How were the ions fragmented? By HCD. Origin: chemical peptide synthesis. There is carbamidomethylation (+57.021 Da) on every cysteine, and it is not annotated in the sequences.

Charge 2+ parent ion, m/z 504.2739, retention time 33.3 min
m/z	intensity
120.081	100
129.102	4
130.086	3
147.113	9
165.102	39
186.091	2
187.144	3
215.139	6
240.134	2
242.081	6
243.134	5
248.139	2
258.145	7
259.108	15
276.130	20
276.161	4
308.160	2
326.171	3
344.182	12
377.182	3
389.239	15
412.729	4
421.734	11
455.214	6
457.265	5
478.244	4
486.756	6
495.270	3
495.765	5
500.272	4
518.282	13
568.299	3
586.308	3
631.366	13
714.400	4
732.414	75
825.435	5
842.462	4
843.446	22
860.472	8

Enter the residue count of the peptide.
The peptide has 8 residues.

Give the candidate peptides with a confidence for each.
FQTLELEK
Confidence: 99%
Not ruled out: none found

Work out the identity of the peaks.
  120.081 imm. F
  129.102 y1-H2O+
  130.086 y1-NH3+
  147.113 y1+
  187.144 internal TL-CO
  215.139 internal TL
  243.134 internal LE
  248.139 a2+
  258.145 y2-H2O+
  259.108 b2-NH3+
  326.171 internal TLE-H2O
  344.182 internal TLE
  377.182 b3+
  389.239 y3+
  421.734 y7-H2O++
  457.265 internal TLEL
  495.270 precursor-H2O++
  495.765 precursor-NH3++
  500.272 y4-H2O+
  518.282 y4+
  631.366 y5+
  714.400 y6-H2O+
  732.414 y6+
  842.462 y7-H2O+
  843.446 y7-NH3+
  860.472 y7+

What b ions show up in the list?
b3.